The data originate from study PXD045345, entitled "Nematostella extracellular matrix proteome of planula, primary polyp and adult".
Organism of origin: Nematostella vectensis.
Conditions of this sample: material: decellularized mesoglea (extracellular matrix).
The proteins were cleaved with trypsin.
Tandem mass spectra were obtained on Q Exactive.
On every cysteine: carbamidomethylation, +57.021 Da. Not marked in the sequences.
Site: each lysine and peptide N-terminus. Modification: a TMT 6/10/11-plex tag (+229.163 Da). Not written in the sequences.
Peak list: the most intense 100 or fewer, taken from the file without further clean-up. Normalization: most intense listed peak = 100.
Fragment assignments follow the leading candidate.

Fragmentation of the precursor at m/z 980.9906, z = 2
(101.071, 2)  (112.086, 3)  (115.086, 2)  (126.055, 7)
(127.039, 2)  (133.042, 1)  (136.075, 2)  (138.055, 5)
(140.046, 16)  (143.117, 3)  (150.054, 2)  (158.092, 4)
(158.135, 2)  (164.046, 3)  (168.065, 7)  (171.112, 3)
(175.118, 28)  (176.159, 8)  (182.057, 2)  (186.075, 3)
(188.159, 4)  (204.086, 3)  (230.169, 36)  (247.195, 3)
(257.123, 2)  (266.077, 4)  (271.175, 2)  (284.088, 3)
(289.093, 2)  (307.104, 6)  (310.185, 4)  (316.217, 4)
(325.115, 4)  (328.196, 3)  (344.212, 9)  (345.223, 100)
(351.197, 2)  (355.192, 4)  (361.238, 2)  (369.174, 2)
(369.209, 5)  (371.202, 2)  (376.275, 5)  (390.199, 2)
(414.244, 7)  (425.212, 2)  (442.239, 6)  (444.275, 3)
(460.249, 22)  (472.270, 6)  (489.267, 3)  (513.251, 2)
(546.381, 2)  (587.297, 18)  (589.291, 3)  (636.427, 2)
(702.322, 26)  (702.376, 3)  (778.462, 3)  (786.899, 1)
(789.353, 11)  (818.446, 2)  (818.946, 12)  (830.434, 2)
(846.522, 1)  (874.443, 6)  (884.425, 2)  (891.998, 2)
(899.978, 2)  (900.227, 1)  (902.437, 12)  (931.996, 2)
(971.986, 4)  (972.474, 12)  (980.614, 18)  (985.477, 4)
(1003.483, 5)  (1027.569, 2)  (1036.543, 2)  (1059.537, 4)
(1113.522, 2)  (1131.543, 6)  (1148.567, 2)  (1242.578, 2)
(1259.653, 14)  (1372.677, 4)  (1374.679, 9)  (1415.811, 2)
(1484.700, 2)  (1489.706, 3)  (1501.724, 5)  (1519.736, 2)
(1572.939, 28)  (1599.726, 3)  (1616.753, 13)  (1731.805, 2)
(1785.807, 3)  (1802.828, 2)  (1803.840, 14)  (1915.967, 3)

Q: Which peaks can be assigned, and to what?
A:
345.223 y3
230.169 cleaved tag
175.118 y1
702.322 b4
460.249 y4
587.297 b3
1259.653 y11
1616.753 b12
972.474 p-NH3²⁺
902.437 b6
789.353 b5
344.212 b1
1374.679 y12
442.239 y4-H2O
472.270 b2
874.443 a6
1131.543 b8
1003.483 b7
1501.724 b11
1059.537 y9
1372.677 b10
158.092 y1-NH3
971.986 p-H2O²⁺
316.217 a1
985.477 b7-H2O
444.275 a2
589.291 y5
171.112 internal-GI
112.086 R-NH3 immonium
1489.706 y13
328.196 y3-NH3
1599.726 b12-NH3
143.117 internal-GI-CO
702.376 y6
101.071 Q immonium
830.434 y7
1242.578 b9-NH3
1484.700 b11-NH3
271.175 y2-NH3
257.123 internal-QQ
884.425 b6-H2O
1113.522 b8-H2O

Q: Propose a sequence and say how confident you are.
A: NQDDSITQQLEN(deam)GIR
Certainty: almost certain, 99%
Also possible: none

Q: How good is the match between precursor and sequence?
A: With a calculated m/z of 980.9923, the error comes to -1.7 ppm.

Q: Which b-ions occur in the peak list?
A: b1, b2, b3, b4, b5, b6, b7, b8, b10, b11 and b12.

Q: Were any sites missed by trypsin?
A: None present.